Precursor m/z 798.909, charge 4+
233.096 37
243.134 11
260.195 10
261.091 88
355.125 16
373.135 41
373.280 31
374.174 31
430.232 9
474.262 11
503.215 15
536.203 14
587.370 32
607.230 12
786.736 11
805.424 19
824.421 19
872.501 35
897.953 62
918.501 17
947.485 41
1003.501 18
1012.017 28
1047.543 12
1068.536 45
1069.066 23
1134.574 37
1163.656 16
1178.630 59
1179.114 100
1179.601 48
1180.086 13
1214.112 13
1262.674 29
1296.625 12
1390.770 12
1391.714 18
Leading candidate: IVSDSTYAPFEFKDSDQVYKGIDVDIIK
How sure: 0.90
PTMs: none
Formula: C146H222N32O48
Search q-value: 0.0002
Taxon: Streptococcus mutans
Residues the ladder does not order: I1-Y7, A8-D16, Q17-V18, Y19-K20, G21-D23, V24-D25, I27-K28
Identified fragments:
260.20  y2
373.28  y3
587.37  y5
872.50  y8
1163.66  y10
1390.77  y12
1214.11  y21^2
1047.54  y18-H2O^2

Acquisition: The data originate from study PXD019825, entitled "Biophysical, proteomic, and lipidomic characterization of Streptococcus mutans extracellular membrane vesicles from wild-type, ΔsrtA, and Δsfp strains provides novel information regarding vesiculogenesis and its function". Material from Streptococcus mutans serotype C was analysed. Recorded for this sample: material: cytoplasmic membrane; medium: Terleckyj defined medium; genotype: sfp deletion. Digestion of the proteins employed trypsin. MS used: Q Exactive HF.